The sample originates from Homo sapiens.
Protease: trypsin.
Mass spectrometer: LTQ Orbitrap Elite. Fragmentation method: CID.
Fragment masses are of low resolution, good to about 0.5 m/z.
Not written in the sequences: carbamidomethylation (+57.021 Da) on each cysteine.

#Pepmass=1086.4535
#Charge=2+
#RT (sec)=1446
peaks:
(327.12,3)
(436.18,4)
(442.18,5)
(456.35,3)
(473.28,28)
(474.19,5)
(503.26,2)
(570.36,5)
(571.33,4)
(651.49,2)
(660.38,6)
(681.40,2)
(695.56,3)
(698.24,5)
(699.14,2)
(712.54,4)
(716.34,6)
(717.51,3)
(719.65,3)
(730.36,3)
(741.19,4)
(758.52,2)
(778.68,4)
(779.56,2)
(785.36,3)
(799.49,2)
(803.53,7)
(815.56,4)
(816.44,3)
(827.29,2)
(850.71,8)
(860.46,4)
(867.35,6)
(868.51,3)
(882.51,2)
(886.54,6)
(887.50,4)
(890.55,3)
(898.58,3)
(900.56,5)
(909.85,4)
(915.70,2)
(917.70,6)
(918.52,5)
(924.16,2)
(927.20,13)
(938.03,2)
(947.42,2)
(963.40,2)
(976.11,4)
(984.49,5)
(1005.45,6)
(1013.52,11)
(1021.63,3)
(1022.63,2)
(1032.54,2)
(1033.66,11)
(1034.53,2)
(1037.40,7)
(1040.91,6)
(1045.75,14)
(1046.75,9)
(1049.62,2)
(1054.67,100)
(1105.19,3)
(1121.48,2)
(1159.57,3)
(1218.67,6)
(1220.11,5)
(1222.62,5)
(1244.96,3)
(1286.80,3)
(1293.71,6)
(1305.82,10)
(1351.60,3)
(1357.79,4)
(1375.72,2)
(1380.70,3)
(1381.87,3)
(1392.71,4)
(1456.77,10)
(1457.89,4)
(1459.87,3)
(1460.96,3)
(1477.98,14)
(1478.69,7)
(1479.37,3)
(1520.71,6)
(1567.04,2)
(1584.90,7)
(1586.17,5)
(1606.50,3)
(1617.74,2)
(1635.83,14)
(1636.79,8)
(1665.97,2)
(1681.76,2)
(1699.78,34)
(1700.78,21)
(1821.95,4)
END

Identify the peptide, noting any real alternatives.
GM(ox)DSCKGDSGGAFAVQDPNDK
Confidence: secure, 99%

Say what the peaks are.
1699.78	b17
473.28	y4
1700.78	b17+i
1477.98	y15
927.20	y18^2
1033.66	y9
1013.52	b20^2
1305.82	y13
1456.77	b15
1584.90	b16
1218.67	y12
716.34	y6
886.54	y8
867.35	b8
474.19	y4+i
1457.89	b15+i
1357.79	b14
887.50	y8+i
815.56	y7
1459.87	y15-18
456.35	y4-17
1286.80	b13
717.51	y6+i
695.56	b6
1034.53	y9+i
1681.76	b17-18
1121.48	b12-18

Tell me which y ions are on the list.
y4, y6, y7, y8, y9, y12, y13, y15 and y18.

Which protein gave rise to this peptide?
Complement C1s subcomponent (C1S, P09871), residues 624 to 644.